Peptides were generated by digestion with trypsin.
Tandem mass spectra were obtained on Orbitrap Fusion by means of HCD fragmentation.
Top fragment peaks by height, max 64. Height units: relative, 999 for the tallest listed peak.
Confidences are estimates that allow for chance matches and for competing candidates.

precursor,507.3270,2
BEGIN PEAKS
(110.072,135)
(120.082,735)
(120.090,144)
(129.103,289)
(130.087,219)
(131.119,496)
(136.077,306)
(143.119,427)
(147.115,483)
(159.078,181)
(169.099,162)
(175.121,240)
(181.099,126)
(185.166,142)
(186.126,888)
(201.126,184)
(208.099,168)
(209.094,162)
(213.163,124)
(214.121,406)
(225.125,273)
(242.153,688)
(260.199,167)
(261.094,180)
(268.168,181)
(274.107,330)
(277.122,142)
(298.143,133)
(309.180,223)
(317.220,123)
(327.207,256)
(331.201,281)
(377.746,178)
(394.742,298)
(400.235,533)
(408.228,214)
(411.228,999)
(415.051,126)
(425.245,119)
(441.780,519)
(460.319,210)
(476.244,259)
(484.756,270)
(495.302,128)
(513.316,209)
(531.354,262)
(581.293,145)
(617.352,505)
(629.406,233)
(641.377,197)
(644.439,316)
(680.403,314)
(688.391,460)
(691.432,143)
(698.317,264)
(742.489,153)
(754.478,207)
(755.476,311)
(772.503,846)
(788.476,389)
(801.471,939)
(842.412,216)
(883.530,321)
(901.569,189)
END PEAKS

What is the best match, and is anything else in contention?
IQQLASIIK
Est. probability: 99%

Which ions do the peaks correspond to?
[(147.12, "y1"), (260.20, "y2"), (460.32, "y4"), (531.35, "y5"), (644.44, "y6"), (772.50, "y7"), (242.15, "b2"), (129.10, "y1-H2O"), (130.09, "y1-NH3"), (755.48, "y7-NH3"), (377.75, "y7-H2O 2+"), (883.53, "y8-NH3"), (441.78, "y8-H2O 2+"), (225.13, "b2-NH3")]
Further peaks fit a co-eluting peptide: TGDIAAAVGLK (2+), giving b2 159.08, b3 274.11, y3 317.22, y7 629.41, y8 742.49